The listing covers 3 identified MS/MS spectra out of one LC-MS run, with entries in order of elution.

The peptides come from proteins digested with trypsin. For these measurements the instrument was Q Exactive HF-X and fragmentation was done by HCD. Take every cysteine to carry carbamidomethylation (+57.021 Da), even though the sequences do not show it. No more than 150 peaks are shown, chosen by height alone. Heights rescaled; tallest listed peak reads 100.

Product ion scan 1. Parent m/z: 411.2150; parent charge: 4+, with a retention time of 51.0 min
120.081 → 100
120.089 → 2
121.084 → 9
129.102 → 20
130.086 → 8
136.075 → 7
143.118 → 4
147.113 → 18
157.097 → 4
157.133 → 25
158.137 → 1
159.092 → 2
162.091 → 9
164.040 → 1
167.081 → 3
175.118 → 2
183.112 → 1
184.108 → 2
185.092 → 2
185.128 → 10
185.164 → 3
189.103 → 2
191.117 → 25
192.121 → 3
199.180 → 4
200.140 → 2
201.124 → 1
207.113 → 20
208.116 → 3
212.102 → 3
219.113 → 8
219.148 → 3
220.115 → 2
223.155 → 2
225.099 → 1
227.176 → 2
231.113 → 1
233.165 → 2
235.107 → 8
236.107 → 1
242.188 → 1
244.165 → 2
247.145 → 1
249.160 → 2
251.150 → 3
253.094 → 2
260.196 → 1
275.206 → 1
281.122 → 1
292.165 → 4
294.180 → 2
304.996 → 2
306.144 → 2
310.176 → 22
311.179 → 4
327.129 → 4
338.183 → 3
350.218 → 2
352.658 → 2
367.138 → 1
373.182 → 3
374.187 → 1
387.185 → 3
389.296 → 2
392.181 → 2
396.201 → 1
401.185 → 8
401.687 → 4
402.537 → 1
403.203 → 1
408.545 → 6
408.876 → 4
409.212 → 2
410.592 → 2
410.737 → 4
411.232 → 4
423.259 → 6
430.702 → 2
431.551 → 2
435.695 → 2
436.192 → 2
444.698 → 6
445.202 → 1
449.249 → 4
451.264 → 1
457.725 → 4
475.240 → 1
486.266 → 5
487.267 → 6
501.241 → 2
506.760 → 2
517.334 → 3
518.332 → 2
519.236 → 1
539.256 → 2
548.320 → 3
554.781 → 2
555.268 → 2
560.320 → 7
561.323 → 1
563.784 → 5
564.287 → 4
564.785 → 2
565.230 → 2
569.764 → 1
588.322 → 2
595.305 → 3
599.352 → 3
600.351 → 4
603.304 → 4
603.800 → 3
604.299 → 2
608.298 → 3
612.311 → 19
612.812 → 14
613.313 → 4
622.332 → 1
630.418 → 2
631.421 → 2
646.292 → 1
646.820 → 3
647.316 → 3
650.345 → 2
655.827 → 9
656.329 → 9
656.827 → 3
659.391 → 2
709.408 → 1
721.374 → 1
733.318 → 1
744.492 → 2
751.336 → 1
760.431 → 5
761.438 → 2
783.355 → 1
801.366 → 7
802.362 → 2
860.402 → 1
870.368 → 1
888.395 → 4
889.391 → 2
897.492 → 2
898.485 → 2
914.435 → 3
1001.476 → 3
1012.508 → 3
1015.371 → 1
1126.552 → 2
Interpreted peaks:
120.081 → F immonium
191.117 → internal AF-CO
157.133 → a_2
310.176 → y_2
207.113 → internal FS-CO
129.102 → y_1-H2O
612.311 → y_10++
147.113 → y_1
612.812 → y_10++ iso1
185.128 → b_2
655.827 → y_11++
656.329 → y_11++ iso1
121.084 → F immonium iso1
130.086 → y_1-NH3
235.107 → internal FS
219.113 → internal AF
136.075 → Y immonium
560.320 → y_4
423.259 → y_3
408.545 → y_10+++
760.431 → y_6
563.784 → y_9++
613.313 → y_10++ iso2
449.249 → y_7++
327.129 → internal PND
408.876 → y_10+++ iso1
311.179 → y_2 iso1
292.165 → y_2-H2O
157.097 → internal SP-CO
564.287 → y_9++ iso1
603.304 → y_10-H2O++
647.316 → y_11-NH3++
212.102 → internal PN
338.183 → y_8+++
1012.508 → y_8
208.116 → internal FS-CO iso1
167.081 → internal SP-H2O
251.150 → internal HI
646.820 → y_11-H2O++
656.827 → y_11++ iso2
603.800 → y_10-H2O++ iso1
192.121 → internal AF-CO iso1
185.092 → internal SP
897.492 → y_7
555.268 → y_9-NH3++
184.108 → internal PN-CO
506.760 → y_8++
604.299 → y_10-H2O++ iso2
409.212 → y_10+++ iso2
220.115 → internal AF iso1
659.391 → y_5
350.218 → internal VHI
761.438 → y_6 iso1
223.155 → internal HI-CO
554.781 → y_9-H2O++
564.785 → y_9++ iso2
1126.552 → y_9
306.144 → internal AFS
253.094 → internal DH
561.323 → y_4 iso1
158.137 → a_2 iso1
183.112 → internal TV-H2O
475.240 → internal HTVH
451.264 → internal TVHI
367.138 → internal NDH
201.124 → internal TV
225.099 → internal DH-CO
Leading candidate: LAFSPNDHTVHIYK, 0.99
Elemental formula: C76H112N20O21; Backbone bonds with an ion: 12 of 13; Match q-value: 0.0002

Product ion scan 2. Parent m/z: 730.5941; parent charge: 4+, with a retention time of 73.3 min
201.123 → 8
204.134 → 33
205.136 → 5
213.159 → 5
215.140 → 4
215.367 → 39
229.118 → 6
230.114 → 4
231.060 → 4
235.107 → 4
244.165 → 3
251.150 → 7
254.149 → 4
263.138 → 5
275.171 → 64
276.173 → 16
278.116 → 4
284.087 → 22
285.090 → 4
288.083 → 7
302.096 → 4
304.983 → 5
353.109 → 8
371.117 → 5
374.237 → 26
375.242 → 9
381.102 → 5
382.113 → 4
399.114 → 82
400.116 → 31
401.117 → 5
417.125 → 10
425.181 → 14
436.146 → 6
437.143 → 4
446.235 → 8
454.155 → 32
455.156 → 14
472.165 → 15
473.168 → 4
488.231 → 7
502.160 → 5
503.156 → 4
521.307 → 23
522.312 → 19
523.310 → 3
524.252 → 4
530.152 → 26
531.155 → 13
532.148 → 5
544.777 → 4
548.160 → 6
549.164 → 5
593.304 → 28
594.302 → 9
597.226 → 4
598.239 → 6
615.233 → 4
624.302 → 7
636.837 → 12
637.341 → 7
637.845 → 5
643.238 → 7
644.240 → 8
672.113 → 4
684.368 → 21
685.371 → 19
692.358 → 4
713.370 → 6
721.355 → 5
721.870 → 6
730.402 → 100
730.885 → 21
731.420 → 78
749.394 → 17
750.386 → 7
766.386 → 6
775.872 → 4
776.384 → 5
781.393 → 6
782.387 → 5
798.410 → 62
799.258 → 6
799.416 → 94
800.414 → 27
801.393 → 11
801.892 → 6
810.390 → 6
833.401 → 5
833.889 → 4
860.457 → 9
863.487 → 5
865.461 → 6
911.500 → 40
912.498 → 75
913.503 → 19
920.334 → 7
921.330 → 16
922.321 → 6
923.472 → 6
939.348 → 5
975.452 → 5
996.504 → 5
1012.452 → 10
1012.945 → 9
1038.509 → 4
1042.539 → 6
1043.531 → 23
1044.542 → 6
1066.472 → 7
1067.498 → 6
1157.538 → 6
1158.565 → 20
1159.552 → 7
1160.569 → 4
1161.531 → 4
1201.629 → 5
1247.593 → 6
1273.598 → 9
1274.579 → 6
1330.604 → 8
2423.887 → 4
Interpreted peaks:
593.304 → y_5
749.394 → y_7
636.837 → b_12++
1012.452 → b_18++
1012.945 → b_18++ iso1
446.235 → y_4
251.150 → b_2
488.231 → b_9++
637.341 → b_12++ iso1
637.845 → b_12++ iso2
1201.629 → b_11
544.777 → b_10++
Leading candidate: HLGITNDSHIIAYDNDEDFGVFSSPR, 0.90
Elemental formula: C128H187N35O44; Backbone bonds with an ion: 9 of 25; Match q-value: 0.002

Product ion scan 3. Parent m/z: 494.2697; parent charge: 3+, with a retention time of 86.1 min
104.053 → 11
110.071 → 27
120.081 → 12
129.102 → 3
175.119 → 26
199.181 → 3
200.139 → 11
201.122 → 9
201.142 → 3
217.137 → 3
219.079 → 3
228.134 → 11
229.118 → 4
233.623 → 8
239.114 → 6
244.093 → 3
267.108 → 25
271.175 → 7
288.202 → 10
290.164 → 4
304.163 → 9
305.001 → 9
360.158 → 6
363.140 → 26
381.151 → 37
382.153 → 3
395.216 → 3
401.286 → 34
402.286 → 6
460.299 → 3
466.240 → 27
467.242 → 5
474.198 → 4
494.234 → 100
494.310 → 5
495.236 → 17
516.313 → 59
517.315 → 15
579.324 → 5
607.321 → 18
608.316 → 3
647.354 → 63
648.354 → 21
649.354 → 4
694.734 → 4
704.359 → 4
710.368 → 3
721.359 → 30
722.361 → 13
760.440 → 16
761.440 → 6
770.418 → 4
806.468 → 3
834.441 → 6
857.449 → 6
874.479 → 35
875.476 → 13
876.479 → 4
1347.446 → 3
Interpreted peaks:
647.354 → y_5
516.313 → y_4
381.151 → b_3
874.479 → y_7
401.286 → y_3
721.359 → b_6
110.071 → H immonium
175.119 → y_1
363.140 → b_3-H2O
267.108 → b_2
648.354 → y_5 iso1
607.321 → b_5
760.440 → y_6
517.315 → y_4 iso1
875.476 → y_7 iso1
722.361 → b_6 iso1
104.053 → M immonium
228.134 → internal NI
200.139 → internal NI-CO
288.202 → y_2
304.163 → b_5++
201.122 → internal DI-CO
271.175 → y_2-NH3
360.158 → internal IMD
239.114 → a_2
402.286 → y_3 iso1
761.440 → y_6 iso1
834.441 → b_7
857.449 → y_7-NH3
579.324 → a_5
229.118 → internal DI
649.354 → y_5 iso2
474.198 → internal NIMD
876.479 → y_7 iso2
201.142 → internal NI-CO iso1
244.093 → internal EN
382.153 → b_3 iso1
Leading candidate: HENIINIMDIIR, 0.99
Elemental formula: C64H109N19O19S; Backbone bonds with an ion: 9 of 11; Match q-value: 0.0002